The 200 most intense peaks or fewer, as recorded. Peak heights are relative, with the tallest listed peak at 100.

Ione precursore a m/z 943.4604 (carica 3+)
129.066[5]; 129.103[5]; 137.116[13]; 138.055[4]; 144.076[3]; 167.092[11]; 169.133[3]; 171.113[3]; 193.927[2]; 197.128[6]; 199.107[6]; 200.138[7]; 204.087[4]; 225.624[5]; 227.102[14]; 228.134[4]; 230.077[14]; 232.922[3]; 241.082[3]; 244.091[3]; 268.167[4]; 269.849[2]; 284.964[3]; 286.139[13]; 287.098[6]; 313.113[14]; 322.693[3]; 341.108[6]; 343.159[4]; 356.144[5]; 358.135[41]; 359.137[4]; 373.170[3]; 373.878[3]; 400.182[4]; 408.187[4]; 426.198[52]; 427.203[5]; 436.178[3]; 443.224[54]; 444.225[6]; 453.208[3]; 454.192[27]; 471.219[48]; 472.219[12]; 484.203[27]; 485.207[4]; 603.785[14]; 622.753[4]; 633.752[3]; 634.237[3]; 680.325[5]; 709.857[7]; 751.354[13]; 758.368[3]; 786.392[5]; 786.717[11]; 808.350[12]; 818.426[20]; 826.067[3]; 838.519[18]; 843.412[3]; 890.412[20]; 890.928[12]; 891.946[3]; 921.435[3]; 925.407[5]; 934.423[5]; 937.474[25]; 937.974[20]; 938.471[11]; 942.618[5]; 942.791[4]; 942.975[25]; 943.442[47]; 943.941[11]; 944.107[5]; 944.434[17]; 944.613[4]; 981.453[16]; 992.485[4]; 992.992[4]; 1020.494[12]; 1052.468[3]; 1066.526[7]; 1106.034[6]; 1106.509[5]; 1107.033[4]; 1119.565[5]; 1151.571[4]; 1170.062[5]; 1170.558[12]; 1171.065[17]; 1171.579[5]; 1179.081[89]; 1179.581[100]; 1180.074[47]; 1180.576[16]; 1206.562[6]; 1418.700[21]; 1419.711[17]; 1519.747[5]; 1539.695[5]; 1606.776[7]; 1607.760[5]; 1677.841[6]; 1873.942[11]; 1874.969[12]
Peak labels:
  818.426 y7
  1020.494 y9
  1119.565 y10
  1418.700 y13
  709.857 y13++
  1519.747 y14
  1606.776 y15
  1677.841 y16
  1873.942 y18
  937.474 y18++
  1179.081 y22++
  129.066 b2
  244.091 b3
  358.135 b4
  471.219 b5
  129.103 y1-H2O
  992.485 y19-H2O++
  1170.062 y22-H2O++
  1170.558 y22-NH3++
  341.108 b4-NH3
  453.208 b5-H2O
  454.192 b5-NH3
  808.350 b8-H2O
  443.224 a5
  169.133 int. PV-CO
  171.113 int. VA
  197.128 int. PV
  199.107 int. TP
  200.138 int. NI-CO
  227.102 int. PE
  228.134 int. NI
  230.077 int. DN
  268.167 int. PVA
  286.139 int. STP
  287.098 int. GDN
  343.159 int. DNI
  356.144 int. PEE
  400.182 int. GDNI
  484.203 int. PEEQ
  680.325 int. PEEQPV
  359.137 b4 isotope
  444.225 a5 isotope
  472.219 b5 isotope
  485.207 int. PEEQ isotope
  937.974 y18++ isotope
  938.471 y18++ 2nd isotope
  992.992 y19-H2O++ isotope
  1171.065 y22-NH3++ isotope
  1179.581 y22++ isotope
  1180.074 y22++ 2nd isotope
  1180.576 y22++ 3rd isotope
  1419.711 y13 isotope
Best candidate: AGDNIPEEQPVASTPTTVSDGENKKDK as its M+1 isotope
Assignment confidence: 0.90
Modifications: none; Calculated mass: 2826.3519 Da; Bond coverage: 12 of 26; Observed mass: 2827.359 Da (M+1 peak); Order not fixed by the main ion series: A1-G2, P6-Q9, P10-V11, P15-T17, S19-D20, G21-K27

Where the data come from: Sample: Homo sapiens. The sample: material: primary proximal tubular epithelial cells; method: SILAC spike-in (heavy reference), Q Exactive. Fragmentation was carried out by HCD.